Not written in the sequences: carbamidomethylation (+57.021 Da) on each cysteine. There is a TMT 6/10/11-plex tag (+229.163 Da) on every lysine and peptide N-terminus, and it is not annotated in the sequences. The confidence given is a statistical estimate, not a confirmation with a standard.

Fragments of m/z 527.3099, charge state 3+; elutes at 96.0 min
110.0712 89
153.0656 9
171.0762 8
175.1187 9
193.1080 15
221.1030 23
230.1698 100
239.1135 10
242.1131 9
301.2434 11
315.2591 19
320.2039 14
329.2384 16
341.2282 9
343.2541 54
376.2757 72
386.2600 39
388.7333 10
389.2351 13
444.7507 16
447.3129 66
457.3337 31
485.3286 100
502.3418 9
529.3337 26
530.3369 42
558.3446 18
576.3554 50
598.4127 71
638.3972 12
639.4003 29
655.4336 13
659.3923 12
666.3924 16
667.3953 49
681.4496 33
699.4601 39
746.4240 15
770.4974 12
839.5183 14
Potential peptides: {"VGVLTASM[+15.9949]EAK": "99%"}
Modifications: oxidation on M8; Molecular formula: C63[13C]8H124N14[15N]2O21S; Calculated mass: 1578.9057 Da; Intensity explained: 58%; Protein: LIM domain and actin-binding protein 1 (LIMA1, B0KYV5); Location: 497-507; Organism: Sus scrofa; Observed mass: 1578.908 Da; Residues whose order the peaks leave open: S7-M8
Peak labels:
110.0712 89 unassigned
153.0656 9 unassigned
171.0762 8 unassigned
175.1187 9 unassigned
193.1080 15 unassigned
221.1030 23 unassigned
230.1698 100 intact tag
239.1135 10 unassigned
242.1131 9 unassigned
301.2434 11 a1
315.2591 19 unassigned
320.2039 14 unassigned
329.2384 16 b1
341.2282 9 unassigned
343.2541 54 unassigned
376.2757 72 y1
386.2600 39 b2
388.7333 10 unassigned
389.2351 13 unassigned
444.7507 16 unassigned
447.3129 66 y2
457.3337 31 a3
485.3286 100 b3
502.3418 9 unassigned
529.3337 26 unassigned
530.3369 42 unassigned
558.3446 18 y3-H2O
576.3554 50 y3
598.4127 71 b4
638.3972 12 unassigned
639.4003 29 unassigned
655.4336 13 unassigned
659.3923 12 y4-CH4SO
666.3924 16 unassigned
667.3953 49 unassigned
681.4496 33 b5-H2O
699.4601 39 b5
746.4240 15 y5-CH4SO
770.4974 12 b6
839.5183 14 b7-H2O

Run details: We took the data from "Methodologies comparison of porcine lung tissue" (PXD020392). This sample is of Sus scrofa domesticus origin. Recorded for this sample: material: lung tissue; tmt mix: control and hydrogen sulfide inhalation lung samples; fraction: fraction 4. The enzyme used for digestion was trypsin. Fragmentation: HCD; instrument: Orbitrap Fusion Lumos.